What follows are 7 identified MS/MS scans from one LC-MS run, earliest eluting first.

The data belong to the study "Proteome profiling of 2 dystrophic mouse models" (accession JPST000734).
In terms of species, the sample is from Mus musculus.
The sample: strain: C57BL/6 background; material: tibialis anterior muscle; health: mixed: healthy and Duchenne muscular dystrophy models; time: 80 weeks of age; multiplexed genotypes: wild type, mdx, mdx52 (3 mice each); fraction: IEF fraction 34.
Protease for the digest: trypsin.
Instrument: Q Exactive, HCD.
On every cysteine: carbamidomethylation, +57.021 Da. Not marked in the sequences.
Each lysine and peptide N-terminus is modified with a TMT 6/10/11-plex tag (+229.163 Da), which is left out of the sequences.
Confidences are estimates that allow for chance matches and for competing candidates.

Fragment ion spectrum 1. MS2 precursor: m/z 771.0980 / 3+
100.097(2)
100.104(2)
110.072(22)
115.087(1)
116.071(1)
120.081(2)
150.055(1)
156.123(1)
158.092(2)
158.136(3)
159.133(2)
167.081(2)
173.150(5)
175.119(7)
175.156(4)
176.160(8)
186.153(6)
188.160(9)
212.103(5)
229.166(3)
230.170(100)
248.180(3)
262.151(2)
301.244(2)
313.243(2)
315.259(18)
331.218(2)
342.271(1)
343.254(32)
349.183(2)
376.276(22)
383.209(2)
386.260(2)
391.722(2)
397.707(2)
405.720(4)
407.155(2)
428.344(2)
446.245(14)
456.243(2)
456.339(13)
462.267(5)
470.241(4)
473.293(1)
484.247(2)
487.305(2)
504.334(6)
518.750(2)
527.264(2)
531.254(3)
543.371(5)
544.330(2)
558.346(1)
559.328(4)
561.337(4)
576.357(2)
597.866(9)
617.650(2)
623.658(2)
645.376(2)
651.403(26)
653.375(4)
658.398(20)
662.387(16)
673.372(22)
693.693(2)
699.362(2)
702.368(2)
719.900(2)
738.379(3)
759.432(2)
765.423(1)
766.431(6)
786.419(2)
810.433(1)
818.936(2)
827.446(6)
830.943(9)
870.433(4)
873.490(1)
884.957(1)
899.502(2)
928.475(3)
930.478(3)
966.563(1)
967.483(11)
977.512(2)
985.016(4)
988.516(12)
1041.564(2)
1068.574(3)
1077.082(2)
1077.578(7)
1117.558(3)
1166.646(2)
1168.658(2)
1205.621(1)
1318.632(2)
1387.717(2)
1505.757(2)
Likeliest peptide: LLSDNTDEAKDFQK
Assignment confidence: confident
Matched intensity: 60% | Backbone bonds with an ion: 11 of 13 | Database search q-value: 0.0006 | Observed mass: 2310.272 Da
Annotated peaks:
| m/z | ion |
|---|---|
| 376.276 | y1 |
| 504.334 | y2 |
| 651.403 | y3 |
| 766.431 | y4 |
| 597.866 | y6²⁺ |
| 662.387 | y7²⁺ |
| 719.900 | y8²⁺ |
| 827.446 | y10²⁺ |
| 884.957 | y11²⁺ |
| 928.475 | y12²⁺ |
| 985.016 | y13²⁺ |
| 343.254 | b1 |
| 456.339 | b2 |
| 543.371 | b3 |
| 658.398 | b4 |
| 873.490 | b6 |
| 988.516 | b7 |
| 1117.558 | b8 |
| 830.943 | b11²⁺ |
| 487.305 | y2-NH3 |
| 818.936 | y10-NH3²⁺ |
| 315.259 | a1 |
| 428.344 | a2 |
| 765.423 | prec-NH3³⁺ |
| 544.330 | int AKD |
| 558.346 | int EAK |
| 673.372 | int DEAK |
| 120.081 | imm(F) |
| 230.170 | whole tag |

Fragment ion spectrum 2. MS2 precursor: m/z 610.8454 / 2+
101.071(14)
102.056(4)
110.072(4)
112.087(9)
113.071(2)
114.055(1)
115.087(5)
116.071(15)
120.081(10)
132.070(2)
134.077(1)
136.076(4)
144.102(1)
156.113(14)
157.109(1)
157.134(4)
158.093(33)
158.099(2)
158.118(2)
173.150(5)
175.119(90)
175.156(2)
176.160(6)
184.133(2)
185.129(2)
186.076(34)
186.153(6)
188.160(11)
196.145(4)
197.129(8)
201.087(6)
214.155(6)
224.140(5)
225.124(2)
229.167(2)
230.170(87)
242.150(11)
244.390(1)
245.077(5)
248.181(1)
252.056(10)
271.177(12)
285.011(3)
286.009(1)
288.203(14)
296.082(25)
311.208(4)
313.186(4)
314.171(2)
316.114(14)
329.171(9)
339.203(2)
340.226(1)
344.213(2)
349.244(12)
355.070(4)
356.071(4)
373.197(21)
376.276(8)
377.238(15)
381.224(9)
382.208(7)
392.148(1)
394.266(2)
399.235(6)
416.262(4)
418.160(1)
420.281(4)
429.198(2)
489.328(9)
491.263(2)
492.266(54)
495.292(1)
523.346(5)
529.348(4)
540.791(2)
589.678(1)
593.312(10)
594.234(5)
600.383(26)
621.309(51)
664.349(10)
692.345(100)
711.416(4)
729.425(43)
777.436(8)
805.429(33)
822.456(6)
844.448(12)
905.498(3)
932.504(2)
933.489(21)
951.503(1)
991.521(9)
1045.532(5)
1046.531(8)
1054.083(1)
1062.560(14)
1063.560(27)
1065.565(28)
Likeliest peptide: FDEAIQLR
Assignment confidence: confident
Matched intensity: 66% | Backbone bonds with an ion: 7 of 7 | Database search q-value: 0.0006 | Observed mass: 1219.676 Da
Annotated peaks:
| m/z | ion |
|---|---|
| 175.119 | y1 |
| 288.203 | y2 |
| 416.262 | y3 |
| 529.348 | y4 |
| 600.383 | y5 |
| 729.425 | y6 |
| 844.448 | y7 |
| 377.238 | b1 |
| 492.266 | b2 |
| 621.309 | b3 |
| 692.345 | b4 |
| 805.429 | b5 |
| 933.489 | b6 |
| 157.109 | y1-H2O |
| 158.093 | y1-NH3 |
| 271.177 | y2-NH3 |
| 399.235 | y3-NH3 |
| 711.416 | y6-H2O |
| 349.244 | a1 |
| 593.312 | a3 |
| 664.349 | a4 |
| 777.436 | a5 |
| 905.498 | a6 |
| 157.134 | int AI-CO |
| 185.129 | int AI |
| 201.087 | int EA |
| 214.155 | int IQ-CO |
| 242.150 | int IQ |
| 245.077 | int DE |
| 313.186 | int AIQ |
| 314.171 | int EAI |
| 316.114 | int DEA |
| 429.198 | int DEAI |
| 101.071 | imm(Q) |
| 102.056 | imm(E) |
| 112.087 | imm(R-NH3) |
| 120.081 | imm(F) |
| 230.170 | whole tag |

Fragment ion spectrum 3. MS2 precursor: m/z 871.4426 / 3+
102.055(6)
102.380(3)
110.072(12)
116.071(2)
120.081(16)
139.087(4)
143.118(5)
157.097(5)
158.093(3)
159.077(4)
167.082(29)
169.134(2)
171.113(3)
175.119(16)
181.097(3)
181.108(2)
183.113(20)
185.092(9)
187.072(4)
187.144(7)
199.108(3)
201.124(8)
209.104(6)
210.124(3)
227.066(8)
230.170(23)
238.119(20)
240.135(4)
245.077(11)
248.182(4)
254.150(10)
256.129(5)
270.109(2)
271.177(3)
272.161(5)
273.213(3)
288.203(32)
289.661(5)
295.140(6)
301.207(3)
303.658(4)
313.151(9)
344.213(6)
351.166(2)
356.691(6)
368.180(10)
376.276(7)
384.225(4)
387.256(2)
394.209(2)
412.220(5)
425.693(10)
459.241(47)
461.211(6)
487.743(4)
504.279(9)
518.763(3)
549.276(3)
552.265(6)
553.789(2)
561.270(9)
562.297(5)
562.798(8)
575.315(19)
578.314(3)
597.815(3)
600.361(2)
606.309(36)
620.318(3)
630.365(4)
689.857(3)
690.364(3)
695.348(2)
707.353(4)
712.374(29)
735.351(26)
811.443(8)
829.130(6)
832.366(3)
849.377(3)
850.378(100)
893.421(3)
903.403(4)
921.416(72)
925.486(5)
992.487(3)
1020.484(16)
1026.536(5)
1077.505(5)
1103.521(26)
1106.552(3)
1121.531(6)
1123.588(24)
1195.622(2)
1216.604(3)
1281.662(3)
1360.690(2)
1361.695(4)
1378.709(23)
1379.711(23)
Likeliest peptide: NDFEDAVTIPSAPTNVHASEIR
Assignment confidence: confident
Matched intensity: 85% | Backbone bonds with an ion: 20 of 21 | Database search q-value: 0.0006 | Observed mass: 2611.306 Da
Annotated peaks:
| m/z | ion |
|---|---|
| 175.119 | y1 |
| 288.203 | y2 |
| 504.279 | y4 |
| 575.315 | y5 |
| 712.374 | y6 |
| 356.691 | y6²⁺ |
| 811.443 | y7 |
| 925.486 | y8 |
| 1026.536 | y9 |
| 1123.588 | y10 |
| 562.297 | y10²⁺ |
| 597.815 | y11²⁺ |
| 1281.662 | y12 |
| 1378.709 | y13 |
| 689.857 | y13²⁺ |
| 344.213 | b1 |
| 459.241 | b2 |
| 606.309 | b3 |
| 735.351 | b4 |
| 850.378 | b5 |
| 921.416 | b6 |
| 1020.484 | b7 |
| 1121.531 | b8 |
| 158.093 | y1-NH3 |
| 271.177 | y2-NH3 |
| 695.348 | y6-NH3 |
| 1106.552 | y10-NH3 |
| 553.789 | y10-NH3²⁺ |
| 1360.690 | y13-H2O |
| 832.366 | b5-H2O |
| 903.403 | b6-H2O |
| 1103.521 | b8-H2O |
| 1216.604 | b9-H2O |
| 578.314 | a3 |
| 707.353 | a4 |
| 893.421 | a6 |
| 992.487 | a7 |
| 143.118 | int AV-CO |
| 157.097 | int PS-CO |
| 159.077 | int SA |
| 167.082 | int PS-H2O |
| 171.113 | int AV |
| 181.097 | int PT-H2O |
| 181.108 | int HA-CO |
| 183.113 | int VT-H2O |
| 185.092 | int PS |
| 187.072 | int DA |
| 199.108 | int PT |
| 201.124 | int VT |
| 209.104 | int HA |
| 227.066 | int ED-H2O |
| 238.119 | int PSA-H2O |
| 245.077 | int ED |
| 254.150 | int AVT-H2O |
| 256.129 | int PSA |
| 272.161 | int AVT |
| 295.140 | int PTN-H2O |
| 313.151 | int PTN |
| 412.220 | int PTNV |
| 549.276 | int PTNVH |
| 620.318 | int PTNVHA |
| 102.055 | imm(E) |
| 110.072 | imm(H) |
| 120.081 | imm(F) |
| 230.170 | whole tag |
| 690.364 | y13²⁺ 13C |
| 1379.711 | y13 13C |

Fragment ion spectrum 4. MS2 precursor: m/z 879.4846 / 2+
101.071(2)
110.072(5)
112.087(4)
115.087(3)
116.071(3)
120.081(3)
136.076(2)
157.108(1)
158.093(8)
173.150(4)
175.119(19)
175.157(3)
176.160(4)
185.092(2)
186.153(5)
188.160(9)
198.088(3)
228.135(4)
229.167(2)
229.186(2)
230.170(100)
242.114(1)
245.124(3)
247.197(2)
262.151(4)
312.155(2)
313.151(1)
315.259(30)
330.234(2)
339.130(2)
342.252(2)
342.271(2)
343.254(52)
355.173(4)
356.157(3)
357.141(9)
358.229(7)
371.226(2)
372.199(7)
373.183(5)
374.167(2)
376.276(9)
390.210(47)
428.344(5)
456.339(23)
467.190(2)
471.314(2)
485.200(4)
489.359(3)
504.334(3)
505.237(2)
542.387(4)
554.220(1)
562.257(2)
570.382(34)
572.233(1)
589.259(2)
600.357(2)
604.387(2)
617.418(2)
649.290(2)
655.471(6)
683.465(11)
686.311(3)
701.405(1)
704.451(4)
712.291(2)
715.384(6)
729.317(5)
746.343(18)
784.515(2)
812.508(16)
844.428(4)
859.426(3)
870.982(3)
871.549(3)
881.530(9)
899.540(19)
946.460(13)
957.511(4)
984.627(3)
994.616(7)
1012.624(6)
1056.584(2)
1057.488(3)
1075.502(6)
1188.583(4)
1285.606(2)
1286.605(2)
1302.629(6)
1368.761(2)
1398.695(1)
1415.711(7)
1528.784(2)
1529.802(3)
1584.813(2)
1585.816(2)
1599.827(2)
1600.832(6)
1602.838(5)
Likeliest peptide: LLNLESLPSGDQSR
Assignment confidence: confident
Matched intensity: 77% | Backbone bonds with an ion: 13 of 13 | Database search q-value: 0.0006 | Observed mass: 1756.955 Da
Annotated peaks:
| m/z | ion |
|---|---|
| 175.119 | y1 |
| 262.151 | y2 |
| 390.210 | y3 |
| 505.237 | y4 |
| 562.257 | y5 |
| 649.290 | y6 |
| 746.343 | y7 |
| 859.426 | y8 |
| 946.460 | y9 |
| 1075.502 | y10 |
| 1188.583 | y11 |
| 1302.629 | y12 |
| 1415.711 | y13 |
| 343.254 | b1 |
| 456.339 | b2 |
| 570.382 | b3 |
| 683.465 | b4 |
| 812.508 | b5 |
| 899.540 | b6 |
| 1012.624 | b7 |
| 1368.761 | b11 |
| 157.108 | y1-H2O |
| 158.093 | y1-NH3 |
| 245.124 | y2-NH3 |
| 372.199 | y3-H2O |
| 373.183 | y3-NH3 |
| 729.317 | y7-NH3 |
| 1057.488 | y10-H2O |
| 1285.606 | y12-NH3 |
| 1398.695 | y13-NH3 |
| 881.530 | b6-H2O |
| 994.616 | b7-H2O |
| 315.259 | a1 |
| 428.344 | a2 |
| 542.387 | a3 |
| 655.471 | a4 |
| 784.515 | a5 |
| 871.549 | a6 |
| 984.627 | a7 |
| 185.092 | int PS |
| 228.135 | int LN |
| 242.114 | int PSG |
| 357.141 | int PSGD |
| 485.200 | int PSGDQ |
| 572.233 | int PSGDQS |
| 101.071 | imm(Q) |
| 112.087 | imm(R-NH3) |
| 230.170 | whole tag |
| 1286.605 | y12-NH3 13C |

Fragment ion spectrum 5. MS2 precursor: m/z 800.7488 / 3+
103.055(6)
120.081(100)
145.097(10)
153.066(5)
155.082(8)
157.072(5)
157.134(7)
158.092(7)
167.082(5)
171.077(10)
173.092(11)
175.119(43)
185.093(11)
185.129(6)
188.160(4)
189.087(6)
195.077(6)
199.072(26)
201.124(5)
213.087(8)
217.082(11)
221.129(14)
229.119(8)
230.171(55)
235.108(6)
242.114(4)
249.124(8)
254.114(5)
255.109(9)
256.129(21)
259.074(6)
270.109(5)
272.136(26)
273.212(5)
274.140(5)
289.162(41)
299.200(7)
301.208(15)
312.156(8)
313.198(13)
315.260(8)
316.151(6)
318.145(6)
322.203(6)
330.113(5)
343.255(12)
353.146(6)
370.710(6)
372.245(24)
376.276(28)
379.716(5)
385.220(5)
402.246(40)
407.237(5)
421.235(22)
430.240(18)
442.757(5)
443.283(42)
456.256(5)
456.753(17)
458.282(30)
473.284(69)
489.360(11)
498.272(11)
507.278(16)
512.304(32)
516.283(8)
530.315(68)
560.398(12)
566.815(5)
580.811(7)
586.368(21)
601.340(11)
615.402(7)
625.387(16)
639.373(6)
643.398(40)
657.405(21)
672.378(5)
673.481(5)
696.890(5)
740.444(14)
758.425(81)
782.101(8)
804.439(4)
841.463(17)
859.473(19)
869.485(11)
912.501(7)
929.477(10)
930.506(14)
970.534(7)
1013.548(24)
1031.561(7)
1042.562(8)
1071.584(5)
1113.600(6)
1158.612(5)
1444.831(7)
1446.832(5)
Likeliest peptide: AAASLDTATFSTTEM[+15.9949]ALALNR
Assignment confidence: confident
Matched intensity: 71% | Backbone bonds with an ion: 16 of 20 | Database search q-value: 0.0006 | Observed mass: 2399.225 Da
Annotated peaks:
| m/z | ion |
|---|---|
| 175.119 | y1 |
| 289.162 | y2 |
| 402.246 | y3 |
| 473.284 | y4 |
| 586.368 | y5 |
| 657.405 | y6 |
| 804.439 | y7 |
| 301.208 | b1 |
| 372.245 | b2 |
| 443.283 | b3 |
| 530.315 | b4 |
| 643.398 | b5 |
| 758.425 | b6 |
| 859.473 | b7 |
| 930.506 | b8 |
| 1031.561 | b9 |
| 158.092 | y1-NH3 |
| 272.136 | y2-NH3 |
| 385.220 | y3-NH3 |
| 456.256 | y4-NH3 |
| 740.444 | y7-CH4SO |
| 869.485 | y8-CH4SO |
| 970.534 | y9-CH4SO |
| 1071.584 | y10-CH4SO |
| 1158.612 | y11-CH4SO |
| 512.304 | b4-H2O |
| 625.387 | b5-H2O |
| 841.463 | b7-H2O |
| 912.501 | b8-H2O |
| 1013.548 | b9-H2O |
| 273.212 | a1 |
| 615.402 | a5 |
| 145.097 | int TA-CO |
| 155.082 | int TA-H2O |
| 157.134 | int AL-CO |
| 171.077 | int ST-H2O |
| 173.092 | int TA |
| 185.129 | int AL |
| 189.087 | int ST |
| 199.072 | int DT-H2O |
| 201.124 | int SL |
| 217.082 | int DT |
| 221.129 | int TF-CO |
| 229.119 | int LD |
| 235.108 | int FS |
| 249.124 | int TF |
| 256.129 | int TAT-H2O |
| 274.140 | int TAT |
| 316.151 | int SLD |
| 120.081 | imm(F) |
| 230.171 | whole tag |

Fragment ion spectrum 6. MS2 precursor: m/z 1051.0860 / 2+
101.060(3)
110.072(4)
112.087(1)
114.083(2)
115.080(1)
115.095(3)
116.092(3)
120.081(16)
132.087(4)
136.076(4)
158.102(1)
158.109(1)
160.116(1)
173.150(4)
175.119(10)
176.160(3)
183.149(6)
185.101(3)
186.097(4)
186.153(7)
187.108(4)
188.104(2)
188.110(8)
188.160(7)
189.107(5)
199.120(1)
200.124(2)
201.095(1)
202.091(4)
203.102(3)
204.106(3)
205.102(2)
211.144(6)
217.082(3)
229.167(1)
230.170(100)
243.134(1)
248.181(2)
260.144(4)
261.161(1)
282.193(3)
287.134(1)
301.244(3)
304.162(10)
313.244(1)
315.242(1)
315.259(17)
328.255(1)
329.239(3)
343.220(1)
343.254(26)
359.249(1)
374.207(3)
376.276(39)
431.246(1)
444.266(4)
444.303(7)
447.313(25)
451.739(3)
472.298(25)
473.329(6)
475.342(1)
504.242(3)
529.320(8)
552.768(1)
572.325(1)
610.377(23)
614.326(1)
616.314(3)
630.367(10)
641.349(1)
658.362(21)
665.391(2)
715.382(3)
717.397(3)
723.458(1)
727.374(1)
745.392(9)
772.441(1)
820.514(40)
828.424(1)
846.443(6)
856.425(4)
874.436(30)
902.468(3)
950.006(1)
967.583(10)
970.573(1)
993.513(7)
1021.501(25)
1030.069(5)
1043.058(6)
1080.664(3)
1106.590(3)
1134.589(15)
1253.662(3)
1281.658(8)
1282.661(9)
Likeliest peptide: LEGESEFLFPLYAK
Assignment confidence: confident
Matched intensity: 74% | Backbone bonds with an ion: 13 of 13 | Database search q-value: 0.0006 | Observed mass: 2100.157 Da
Annotated peaks:
| m/z | ion |
|---|---|
| 376.276 | y1 |
| 447.313 | y2 |
| 610.377 | y3 |
| 723.458 | y4 |
| 820.514 | y5 |
| 967.583 | y6 |
| 1080.664 | y7 |
| 343.254 | b1 |
| 472.298 | b2 |
| 529.320 | b3 |
| 658.362 | b4 |
| 745.392 | b5 |
| 874.436 | b6 |
| 1021.501 | b7 |
| 1134.589 | b8 |
| 1281.658 | b9 |
| 359.249 | y1-NH3 |
| 856.425 | b6-H2O |
| 315.259 | a1 |
| 444.303 | a2 |
| 630.367 | a4 |
| 717.397 | a5 |
| 846.443 | a6 |
| 993.513 | a7 |
| 1106.590 | a8 |
| 1253.662 | a9 |
| 183.149 | int PL-CO |
| 211.144 | int PL |
| 217.082 | int ES |
| 261.161 | int FL |
| 374.207 | int PLY |
| 120.081 | imm(F) |
| 136.076 | imm(Y) |
| 230.170 | whole tag |
| 1282.661 | b9 13C |

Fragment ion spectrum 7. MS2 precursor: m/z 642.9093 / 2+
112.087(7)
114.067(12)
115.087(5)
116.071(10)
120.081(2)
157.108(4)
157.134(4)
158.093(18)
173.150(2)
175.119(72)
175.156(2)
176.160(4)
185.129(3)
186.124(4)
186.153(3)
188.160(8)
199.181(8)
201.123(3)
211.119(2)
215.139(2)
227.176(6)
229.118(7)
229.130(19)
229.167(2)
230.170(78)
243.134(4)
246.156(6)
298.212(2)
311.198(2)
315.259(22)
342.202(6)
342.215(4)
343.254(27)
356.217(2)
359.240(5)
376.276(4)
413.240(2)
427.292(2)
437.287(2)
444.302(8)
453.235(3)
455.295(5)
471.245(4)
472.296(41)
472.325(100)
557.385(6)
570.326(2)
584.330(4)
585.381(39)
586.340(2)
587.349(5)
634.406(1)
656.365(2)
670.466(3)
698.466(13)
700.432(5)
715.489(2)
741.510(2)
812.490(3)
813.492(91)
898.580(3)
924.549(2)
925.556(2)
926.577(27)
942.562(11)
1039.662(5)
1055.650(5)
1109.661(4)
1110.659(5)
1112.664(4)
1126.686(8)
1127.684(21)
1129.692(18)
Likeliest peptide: LELIDLLAR
Assignment confidence: confident
Matched intensity: 82% | Backbone bonds with an ion: 8 of 8 | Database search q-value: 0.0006 | Observed mass: 1283.804 Da
Annotated peaks:
| m/z | ion |
|---|---|
| 175.119 | y1 |
| 246.156 | y2 |
| 359.240 | y3 |
| 472.325 | y4 |
| 587.349 | y5 |
| 700.432 | y6 |
| 942.562 | y8 |
| 343.254 | b1 |
| 472.296 | b2 |
| 585.381 | b3 |
| 698.466 | b4 |
| 813.492 | b5 |
| 926.577 | b6 |
| 1039.662 | b7 |
| 157.108 | y1-H2O |
| 158.093 | y1-NH3 |
| 229.130 | y2-NH3 |
| 342.215 | y3-NH3 |
| 455.295 | y4-NH3 |
| 570.326 | y5-NH3 |
| 924.549 | y8-H2O |
| 315.259 | a1 |
| 444.302 | a2 |
| 557.385 | a3 |
| 670.466 | a4 |
| 898.580 | a6 |
| 157.134 | int LA-CO |
| 185.129 | int LA |
| 199.181 | int LI-CO |
| 201.123 | int ID-CO |
| 215.139 | int EL-CO |
| 227.176 | int LI |
| 229.118 | int ID |
| 243.134 | int EL |
| 298.212 | int LLA |
| 342.202 | int LID |
| 356.217 | int ELI |
| 413.240 | int DLLA |
| 471.245 | int ELID |
| 112.087 | imm(R-NH3) |
| 230.170 | whole tag |
| 925.556 | y8-H2O 13C |